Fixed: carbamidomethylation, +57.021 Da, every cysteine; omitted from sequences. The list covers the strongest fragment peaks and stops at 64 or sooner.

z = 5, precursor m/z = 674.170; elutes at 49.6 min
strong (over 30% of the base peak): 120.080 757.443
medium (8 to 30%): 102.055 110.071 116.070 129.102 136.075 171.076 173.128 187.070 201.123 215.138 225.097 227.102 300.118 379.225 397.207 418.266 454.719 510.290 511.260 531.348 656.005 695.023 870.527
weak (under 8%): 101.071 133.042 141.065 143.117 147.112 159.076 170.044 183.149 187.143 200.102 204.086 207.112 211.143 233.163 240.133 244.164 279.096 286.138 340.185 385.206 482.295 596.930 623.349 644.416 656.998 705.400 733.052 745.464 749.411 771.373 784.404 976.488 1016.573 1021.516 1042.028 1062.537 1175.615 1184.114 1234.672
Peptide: HSSFVNVHLPKLSISGTYDLTSILPELGITK
Assignment confidence: 0.90
PTMs: none
Calculated mass: 3365.8235 Da
Matched intensity: 68%
Cleavages seen: 10 of 30
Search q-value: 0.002
Order not fixed by the main ion series: H1-S2, S3-V7, P10-D19, L20-I23, P25-E26, G28-T30
Ion assignments:
| m/z | ion |
|---|---|
| 757.443 | y(7) |
| 120.080 | immonium F |
| 136.075 | immonium Y |
| 695.023 | b(19)+++ |
| 870.527 | y(8) |
| 110.071 | immonium H |
| 379.225 | y(7)++ |
| 201.123 | y(4)-NH3++ |
| 227.102 | int(PE) |
| 116.070 | y(2)-NH3++ |
| 102.055 | immonium E |
| 129.102 | y(1)-H2O |
| 397.207 | int(PELG) |
| 510.290 | int(PELGI) |
| 225.097 | b(2) |
| 215.138 | int(LT) |
| 531.348 | y(5) |
| 418.266 | y(4) |
| 511.260 | b(9)++ |
| 454.719 | b(8)++ |
| 159.076 | int(GT) |
| 1042.028 | b(19)++ |
| 771.373 | b(7) |
| 340.185 | int(LPE) |
| 147.112 | y(1) |
| 187.143 | int(LT-CO) |
| 141.065 | int(GT-H2O) |
| 279.096 | int(YD) |
| 183.149 | int(LP-CO) |
| 1021.516 | b(9) |
| 211.143 | int(LP) |

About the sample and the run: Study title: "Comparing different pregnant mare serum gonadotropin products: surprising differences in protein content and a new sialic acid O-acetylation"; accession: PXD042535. The analysed material came from Equus caballus. Sample details: material: pregnant mare serum gonadotropin product; product: company A. The sample was digested using trypsin. Instrument used: Q Exactive.